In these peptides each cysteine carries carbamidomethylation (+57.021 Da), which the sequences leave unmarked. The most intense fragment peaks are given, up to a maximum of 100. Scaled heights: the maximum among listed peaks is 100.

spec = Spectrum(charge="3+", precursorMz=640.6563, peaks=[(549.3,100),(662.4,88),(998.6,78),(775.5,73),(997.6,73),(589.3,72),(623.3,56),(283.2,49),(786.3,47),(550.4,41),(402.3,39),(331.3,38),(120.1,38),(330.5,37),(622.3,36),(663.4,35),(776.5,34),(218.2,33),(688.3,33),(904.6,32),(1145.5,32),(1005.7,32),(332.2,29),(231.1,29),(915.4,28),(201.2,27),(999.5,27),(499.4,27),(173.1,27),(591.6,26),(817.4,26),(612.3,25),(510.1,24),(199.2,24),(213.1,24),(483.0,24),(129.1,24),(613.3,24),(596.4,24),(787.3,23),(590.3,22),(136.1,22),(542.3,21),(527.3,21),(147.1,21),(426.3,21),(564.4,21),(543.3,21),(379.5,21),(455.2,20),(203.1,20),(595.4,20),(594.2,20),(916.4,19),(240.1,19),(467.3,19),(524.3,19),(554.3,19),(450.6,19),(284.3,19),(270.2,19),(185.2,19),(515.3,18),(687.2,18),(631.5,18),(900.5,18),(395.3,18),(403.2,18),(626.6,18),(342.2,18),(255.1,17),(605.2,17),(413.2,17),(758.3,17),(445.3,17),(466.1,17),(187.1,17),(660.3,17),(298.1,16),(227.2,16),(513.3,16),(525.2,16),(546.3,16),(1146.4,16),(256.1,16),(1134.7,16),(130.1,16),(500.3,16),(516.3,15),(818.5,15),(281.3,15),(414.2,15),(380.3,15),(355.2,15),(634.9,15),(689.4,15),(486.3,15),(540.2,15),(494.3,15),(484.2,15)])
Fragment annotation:
| m/z | ion |
|---|---|
| 147.1 | y1 +K |
| 218.2 | y2 +A |
| 331.3 | y3 +L |
| 402.3 | y4 +A |
| 549.3 | y5 +F |
| 662.4 | y6 +I |
| 775.5 | y7 +L |
| 904.6 | y8 +E |
| 1005.7 | y9 +T |
| 1134.7 | y10 +E |
| 687.2 | b5 |
| 786.3 | b6 +V |
| 915.4 | b7 +E |
| 1145.5 | b9 +TE |
| 129.1 | y1-H2O |
| 426.3 | b4-H3PO4 |
| 589.3 | b5-H3PO4 |
| 817.4 | b7-H3PO4 |
| 524.3 | b4 or b9-H3PO4 2+ |
| 634.9 | precursor-H2O 3+ |
| 120.1 | F immonium |
| 136.1 | Y immonium |
| 550.4 | y5 M+1 |
| 590.3 | b5-H3PO4 M+1 |
| 663.4 | y6 M+1 |
| 776.5 | y7 M+1 |
| 787.3 | b6 M+1 |
| 818.5 | b7-H3PO4 M+1 |
| 916.4 | b7 M+1 |
| 1146.4 | b9 M+1 |
Best hit: ARES(+79.97)YVETELIFALAK - probable, 90%
Modifications: phosphorylation on S4
Molecular formula: C84H135N20O29P
Share of listed intensity explained: 40%
Backbone bonds with an ion: 11 of 15
Precursor neutral mass: 1918.947 Da
Order not shown by the fragments: A1-Y5

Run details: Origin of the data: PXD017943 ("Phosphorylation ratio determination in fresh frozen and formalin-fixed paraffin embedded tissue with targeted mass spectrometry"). Sampled organism(s): Homo sapiens. Recorded for this sample: material: fresh frozen brain tissue; clinical group: normal brain. Instrument used: Orbitrap Fusion Lumos. Expect fragment mass errors of up to 0.5 m/z.